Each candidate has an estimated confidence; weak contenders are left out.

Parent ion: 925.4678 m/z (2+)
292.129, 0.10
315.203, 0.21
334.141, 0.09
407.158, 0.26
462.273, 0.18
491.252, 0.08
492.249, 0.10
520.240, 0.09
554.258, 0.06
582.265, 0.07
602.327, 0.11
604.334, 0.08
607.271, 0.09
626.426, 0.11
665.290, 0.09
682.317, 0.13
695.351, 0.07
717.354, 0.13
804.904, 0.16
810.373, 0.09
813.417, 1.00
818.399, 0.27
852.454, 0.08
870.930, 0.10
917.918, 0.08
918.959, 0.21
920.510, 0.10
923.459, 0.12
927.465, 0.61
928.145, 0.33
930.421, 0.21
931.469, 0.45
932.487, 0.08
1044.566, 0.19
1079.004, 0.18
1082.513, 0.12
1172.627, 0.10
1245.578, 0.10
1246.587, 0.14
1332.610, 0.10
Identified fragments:
- y_2 +WE, 334.141
- y_8, 930.421
- y_11 +TSK, 1246.587
- b_4, 491.252
- b_5 +L, 604.334
- b_8 +TSK, 920.510
Best hit: VLYDLTSKPPATTEWE
Estimated confidence: 0.90
Monoisotopic mass: 1848.9145 Da; Order taken from the database: V1-D4, T6-K8, P9-E14, W15-E16

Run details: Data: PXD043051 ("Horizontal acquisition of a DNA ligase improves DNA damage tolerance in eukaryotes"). Derived from Adineta vaga. Experimental condition: material: whole animal soluble protein extract. Proteolysis was carried out with trypsin. Source instrument: timsTOF Pro.